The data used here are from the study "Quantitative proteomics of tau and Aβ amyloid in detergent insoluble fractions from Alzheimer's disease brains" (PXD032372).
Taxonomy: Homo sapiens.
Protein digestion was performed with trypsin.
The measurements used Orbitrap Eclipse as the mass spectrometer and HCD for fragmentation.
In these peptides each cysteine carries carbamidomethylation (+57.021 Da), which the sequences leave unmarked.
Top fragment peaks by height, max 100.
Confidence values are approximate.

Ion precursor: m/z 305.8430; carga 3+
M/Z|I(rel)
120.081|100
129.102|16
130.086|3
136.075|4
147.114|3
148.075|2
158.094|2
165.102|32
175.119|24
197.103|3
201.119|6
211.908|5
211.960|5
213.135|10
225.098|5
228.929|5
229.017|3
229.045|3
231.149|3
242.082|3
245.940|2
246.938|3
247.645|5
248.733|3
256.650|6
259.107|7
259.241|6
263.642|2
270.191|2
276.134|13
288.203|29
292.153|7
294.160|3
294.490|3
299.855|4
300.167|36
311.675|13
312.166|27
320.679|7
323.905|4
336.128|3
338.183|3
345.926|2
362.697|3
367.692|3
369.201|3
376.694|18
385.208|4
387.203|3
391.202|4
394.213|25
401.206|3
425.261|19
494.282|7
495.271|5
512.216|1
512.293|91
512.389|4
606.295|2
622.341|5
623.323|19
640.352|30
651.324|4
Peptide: KFQSHIR [0.99]
Molecular formula: C41H66N14O10
Monoisotopic mass: 914.5086 Da
Mass error: -1.6 ppm
Explained intensity: 72%
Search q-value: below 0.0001
From protein: IQ motif and SEC7 domain-containing protein 2 (IQSEC2, Q5JU85)
Protein positions: 839-845
Residues the ladder does not order: none
Interpreted peaks:
175.119 y1
288.203 y2
425.261 y3
213.135 y3^2
512.293 y4
256.650 y4^2
640.352 y5
320.679 y5^2
394.213 y6^2
158.094 y1-NH3
270.191 y2-H2O
494.282 y4-H2O
495.271 y4-NH3
247.645 y4-H2O^2
622.341 y5-H2O
623.323 y5-NH3
311.675 y5-H2O^2
312.166 y5-NH3^2
385.208 y6-H2O^2
387.203 b3-NH3
300.167 p-NH3^3
197.103 SH-CO internal
225.098 SH internal
276.134 FQ internal
338.183 SHI internal
120.081 imm F